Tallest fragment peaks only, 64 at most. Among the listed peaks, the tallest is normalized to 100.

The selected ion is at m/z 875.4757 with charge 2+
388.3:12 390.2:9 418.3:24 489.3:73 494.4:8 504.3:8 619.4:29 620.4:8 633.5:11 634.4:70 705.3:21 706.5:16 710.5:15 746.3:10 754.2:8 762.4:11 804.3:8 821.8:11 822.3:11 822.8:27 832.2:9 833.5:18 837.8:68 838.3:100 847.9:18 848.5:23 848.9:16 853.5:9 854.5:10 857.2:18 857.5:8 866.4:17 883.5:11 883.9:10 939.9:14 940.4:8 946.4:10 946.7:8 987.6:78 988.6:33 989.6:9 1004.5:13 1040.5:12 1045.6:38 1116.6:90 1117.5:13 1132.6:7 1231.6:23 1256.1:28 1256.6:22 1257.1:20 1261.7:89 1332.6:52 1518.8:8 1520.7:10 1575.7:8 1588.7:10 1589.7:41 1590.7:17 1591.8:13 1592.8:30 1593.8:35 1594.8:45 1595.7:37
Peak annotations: 390.2 a1 | 418.3 b1 | 489.3 y4 | 634.4 b3 | 705.3 y6 or b4 | 762.4 b5 | 804.3 y7 | 833.5 b6 | 866.4 prec-H2O^2 | 946.7 b7 | 1045.6 y10 | 1116.6 y11 | 1117.5 y11 iso1 | 1231.6 y12 | 1261.7 b10 | 1332.6 y13 | 1518.8 b12 | 1575.7 b13
Peptide call: (tmtpro)-LTDAGALVTDWAGR, confident, 99%
Theoretical neutral mass: 1748.9382 Da
Precursor error: -0.8 ppm
Share of listed intensity explained: 37%
Bonds covered: 10 of 13
Protein: Transcriptional regulator, LysR family (KY5_1415c, A0A291Q4K2)
Organism: Streptomyces formicae
Measured neutral mass: 1748.937 Da
Order not fixed by the main ion series: V8-D10, W11-A12

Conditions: Material from Streptomyces formicae was analysed. The sample: material: whole-cell biomass; medium: SFM agar; time: 5 days growth. Digest: trypsin. Acquisition details: instrument Orbitrap Eclipse, fragmentation CID. Expect fragment mass errors of up to 0.5 m/z.